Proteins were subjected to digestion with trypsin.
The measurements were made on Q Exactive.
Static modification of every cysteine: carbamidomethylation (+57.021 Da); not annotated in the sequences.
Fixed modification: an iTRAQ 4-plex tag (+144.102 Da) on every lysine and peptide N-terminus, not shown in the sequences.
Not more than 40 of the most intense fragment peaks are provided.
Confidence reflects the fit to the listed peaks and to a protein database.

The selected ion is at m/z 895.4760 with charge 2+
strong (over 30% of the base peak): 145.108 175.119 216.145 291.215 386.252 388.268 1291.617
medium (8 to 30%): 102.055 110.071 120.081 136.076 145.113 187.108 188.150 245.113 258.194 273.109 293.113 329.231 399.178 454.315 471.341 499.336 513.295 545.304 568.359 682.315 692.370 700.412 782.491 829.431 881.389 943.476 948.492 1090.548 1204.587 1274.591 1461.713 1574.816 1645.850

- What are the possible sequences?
  ALGISNFNHFQIER, probability 99%

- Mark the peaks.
  imm(E)	102.055
imm(H)	110.071
imm(F)	120.081
cleaved tag	145.108
y1	175.119
a1	188.150
b1	216.145
b2	329.231
b3	386.252
internal FNH	399.178
a4	471.341
b4	499.336
y4	545.304
b5-H2O	568.359
y5	692.370
b6	700.412
y6	829.431
y7	943.476
y8	1090.548
y9	1204.587
y10-NH3	1274.591
y10	1291.617
y12	1461.713
y13	1574.816

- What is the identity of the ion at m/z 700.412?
  The ion at m/z 700.412 is b6, corresponding to the first 6 residues (ALGISN), charge 1+.

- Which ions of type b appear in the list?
  b1, b2, b3, b4 and b6.